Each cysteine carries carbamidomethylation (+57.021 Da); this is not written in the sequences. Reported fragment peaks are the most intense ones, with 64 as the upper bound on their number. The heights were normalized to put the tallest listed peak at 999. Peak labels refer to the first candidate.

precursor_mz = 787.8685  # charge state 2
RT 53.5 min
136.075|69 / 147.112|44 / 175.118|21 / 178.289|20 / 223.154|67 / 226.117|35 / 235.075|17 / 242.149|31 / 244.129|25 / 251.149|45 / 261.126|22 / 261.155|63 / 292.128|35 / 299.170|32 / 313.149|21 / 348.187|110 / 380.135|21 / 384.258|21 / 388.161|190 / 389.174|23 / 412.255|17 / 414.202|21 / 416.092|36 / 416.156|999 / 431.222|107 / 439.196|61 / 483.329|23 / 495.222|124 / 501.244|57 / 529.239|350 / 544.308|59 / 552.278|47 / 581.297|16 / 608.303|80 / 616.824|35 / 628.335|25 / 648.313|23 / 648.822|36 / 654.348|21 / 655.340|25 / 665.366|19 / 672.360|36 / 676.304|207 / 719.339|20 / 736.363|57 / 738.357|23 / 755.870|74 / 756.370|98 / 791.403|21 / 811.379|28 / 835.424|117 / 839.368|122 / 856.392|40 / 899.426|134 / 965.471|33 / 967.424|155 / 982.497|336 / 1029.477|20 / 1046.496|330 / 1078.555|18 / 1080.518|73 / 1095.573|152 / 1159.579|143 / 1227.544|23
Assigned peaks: y1 +K (147.112), y2 +N (261.155), y3 +S (348.187), y4 +M[+15.9949] (495.222), y5 +I (608.303), y6 +Q (736.363), y7 +Y (899.426), y8 +F (1046.496), y9 +I (1159.579), y10^2 +H (648.822), b3 +[+27.9949]-SYH (416.156), b4 +I (529.239), b5 +F (676.304), b6 +Y (839.368), b7 +Q (967.424), b8 +I (1080.518), b9 +M[+15.9949] (1227.544), y2-NH3 (244.129), y4-CH4SO (431.222), y5-CH4SO (544.308), y6-CH4SO (672.360), y6-NH3 (719.339), y7-CH4SO (835.424), y8-CH4SO (982.497), y8-NH3 (1029.477), y9-CH4SO (1095.573), y10-CH4SO^2 (616.824), a3 (388.161), a4 (501.244), a5 (648.313), a6 (811.379), precursor-CH4SO^2 (755.870), int HI-CO (223.154), int M[+15.9949]S (235.075), int QI (242.149), int HI (251.149), int IM[+15.9949] (261.126), int YQ (292.128), int FYQ (439.196), int IFYQ (552.278), imm Y (136.075), precursor-CH4SO^2 M+1 (756.370)
What it could be:
* [+27.9949]-SYHIFYQIM[+15.9949]SNK	probable
PTMs: formylation on the N-terminus and oxidation on M9
Chemical formula: C72H103N17O21S
Calculated monoisotopic mass: 1573.7235 Da
Mass error: -0.7 ppm
Share of listed intensity explained: 90%
Precursor neutral mass: 1573.722 Da

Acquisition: This sample is of Mus musculus origin. Sample conditions: material: tibialis anterior muscle (pooled); extract: diGly (K-ε-GG) ubiquitin remnant peptide enrichment. The protease used was trypsin. Which instrument and fragmentation? Orbitrap Fusion Lumos and HCD.